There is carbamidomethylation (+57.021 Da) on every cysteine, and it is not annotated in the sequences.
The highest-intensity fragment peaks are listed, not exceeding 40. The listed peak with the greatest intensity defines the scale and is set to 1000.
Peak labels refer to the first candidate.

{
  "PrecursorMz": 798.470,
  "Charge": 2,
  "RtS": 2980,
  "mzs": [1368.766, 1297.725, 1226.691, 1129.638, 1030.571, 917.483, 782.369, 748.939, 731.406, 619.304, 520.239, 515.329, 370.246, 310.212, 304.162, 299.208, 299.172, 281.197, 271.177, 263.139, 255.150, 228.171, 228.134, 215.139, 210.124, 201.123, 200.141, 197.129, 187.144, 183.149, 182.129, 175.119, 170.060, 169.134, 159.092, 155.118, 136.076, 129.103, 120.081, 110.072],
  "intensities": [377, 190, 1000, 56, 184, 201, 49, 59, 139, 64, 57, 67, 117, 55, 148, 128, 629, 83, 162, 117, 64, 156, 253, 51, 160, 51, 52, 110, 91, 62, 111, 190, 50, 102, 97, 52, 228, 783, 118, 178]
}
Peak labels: 175.119 = y1 +R | 515.329 = y4 +QVL | 731.406 = y6 +SE | 917.483 = y7 +W | 1030.571 = y8 +L | 1129.638 = y9 +V | 1226.691 = y10 +P | 1297.725 = y11 +A | 1368.766 = y12 +A | 748.939 = y13++ +K | 228.171 = b2 +VK | 299.208 = b3 +A | 370.246 = b4 +A | 271.177 = y2-NH3 | 281.197 = b3-H2O | 169.134 = internal PV-CO | 197.129 = internal PV | 200.141 = internal KA | 228.134 = internal QV | 310.212 = internal PVL | 159.092 = imm. W
Top hit: VKAAPVLWSEQVLR
Chance of being right: 0.99
Alternatives: nothing close
Mods: none
Calculated monoisotopic mass: 1594.9195 Da
Share of listed intensity explained: 55%
Backbone bonds with an ion: 10 of 13
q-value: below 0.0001
Precursor neutral mass: 1594.925 Da
Stretches of unproven order: S9-E10, Q11-L13

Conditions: The sample was obtained from Streptomyces peucetius subsp. caesius. enzyme=trypsin. Mass spectrometer Q Exactive HF, fragmentation HCD.